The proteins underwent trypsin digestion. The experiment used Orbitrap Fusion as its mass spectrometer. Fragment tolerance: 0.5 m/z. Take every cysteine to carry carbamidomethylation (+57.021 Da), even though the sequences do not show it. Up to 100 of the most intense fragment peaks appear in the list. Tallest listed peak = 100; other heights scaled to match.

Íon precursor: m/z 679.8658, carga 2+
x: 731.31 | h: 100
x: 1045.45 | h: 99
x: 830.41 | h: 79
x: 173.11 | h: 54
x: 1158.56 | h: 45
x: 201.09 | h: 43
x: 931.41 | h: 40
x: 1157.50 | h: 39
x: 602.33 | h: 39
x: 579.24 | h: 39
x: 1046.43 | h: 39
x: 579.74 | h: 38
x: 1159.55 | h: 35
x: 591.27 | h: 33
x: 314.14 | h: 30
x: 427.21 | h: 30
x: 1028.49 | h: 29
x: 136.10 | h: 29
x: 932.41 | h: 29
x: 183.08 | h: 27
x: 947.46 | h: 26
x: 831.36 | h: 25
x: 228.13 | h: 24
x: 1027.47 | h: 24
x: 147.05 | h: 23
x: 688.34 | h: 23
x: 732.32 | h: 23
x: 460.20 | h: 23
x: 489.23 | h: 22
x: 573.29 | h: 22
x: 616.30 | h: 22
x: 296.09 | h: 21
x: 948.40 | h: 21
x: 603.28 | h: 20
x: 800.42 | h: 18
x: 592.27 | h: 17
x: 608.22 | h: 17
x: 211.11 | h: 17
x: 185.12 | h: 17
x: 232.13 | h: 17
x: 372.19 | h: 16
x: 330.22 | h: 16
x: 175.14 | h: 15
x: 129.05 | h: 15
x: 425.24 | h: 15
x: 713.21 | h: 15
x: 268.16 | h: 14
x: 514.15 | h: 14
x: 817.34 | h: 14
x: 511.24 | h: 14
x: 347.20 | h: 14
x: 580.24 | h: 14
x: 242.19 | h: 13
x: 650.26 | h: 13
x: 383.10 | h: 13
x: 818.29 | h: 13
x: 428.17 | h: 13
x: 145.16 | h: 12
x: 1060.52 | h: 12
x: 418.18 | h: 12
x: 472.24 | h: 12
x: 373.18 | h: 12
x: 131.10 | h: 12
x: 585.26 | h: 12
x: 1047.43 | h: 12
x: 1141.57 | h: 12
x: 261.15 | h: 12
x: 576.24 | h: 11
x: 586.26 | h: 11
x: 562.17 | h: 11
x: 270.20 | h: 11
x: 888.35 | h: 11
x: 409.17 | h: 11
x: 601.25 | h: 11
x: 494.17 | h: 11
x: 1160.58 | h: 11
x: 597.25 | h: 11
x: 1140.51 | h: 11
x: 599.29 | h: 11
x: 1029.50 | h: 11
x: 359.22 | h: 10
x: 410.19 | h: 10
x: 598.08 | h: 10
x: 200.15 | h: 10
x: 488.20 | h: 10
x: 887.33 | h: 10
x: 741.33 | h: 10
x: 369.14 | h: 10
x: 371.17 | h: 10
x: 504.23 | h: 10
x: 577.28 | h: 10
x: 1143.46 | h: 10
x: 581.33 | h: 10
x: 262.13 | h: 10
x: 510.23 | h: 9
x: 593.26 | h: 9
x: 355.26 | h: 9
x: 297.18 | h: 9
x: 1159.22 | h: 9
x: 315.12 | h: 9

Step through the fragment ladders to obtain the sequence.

With a charge of 2+, the precursor at m/z 679.8658 amounts to 1357.717 Da as a neutral molecule.

Take water plus a proton (19.018) as the start and read the y series from the C-terminus:
y1 175.14: +156.12 = R
y2 232.13: +56.99 = G
y4 489.23: +257.10 = a gap that may be A + W, or C(+57.02) + P, or E + K/Q, or R + T (this step gives no order)
y5 602.33: +113.10 = L/I
y6 731.31: +128.98 = E
y7 830.41: +99.10 = V
y8 931.41: +101.00 = T
y9 1045.45: +114.04 = N
y10 1158.56: +113.11 = L/I
Last y ion to MH+: 200.16 = a gap that may be A + E, or L/I + S, or T + V (this step gives no order)

b-ion ladder, read starting at the N-terminus, from a single proton (1.007):
b2 201.09: +200.08 = a gap that may be A + E, or L/I + S, or T + V (this step gives no order)
b3 314.14: +113.05 = L/I
b4 428.17: +114.03 = N

From these steps alone: (200.08 Da)LNTVEL(257.10 Da)GR. I and L are not distinguished.

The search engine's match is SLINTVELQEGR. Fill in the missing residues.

Gap 200.08 -> SL (200.116)
Gap 257.10 -> QE (257.101)
Whole peptide: calculated 1357.720 Da, measured 1357.717.

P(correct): 0.99
Ions assigned: 175.14 y1; 232.13 y2; 489.23 y4; 602.33 y5; 731.31 y6; 830.41 y7; 931.41 y8; 1045.45 y9; 1158.56 y10; 579.74 y10^2; 201.09 b2; 314.14 b3; 428.17 b4; 585.26 y5-NH3; 1027.47 y9-H2O; 1028.49 y9-NH3; 1140.51 y10-H2O; 1141.57 y10-NH3; 183.08 b2-H2O; 296.09 b3-H2O; 511.24 b5-H2O; 173.11 a2; 603.28 y5+i; 732.32 y6+i; 831.36 y7+i; 932.41 y8+i; 1029.50 y9-NH3+i; 1046.43 y9+i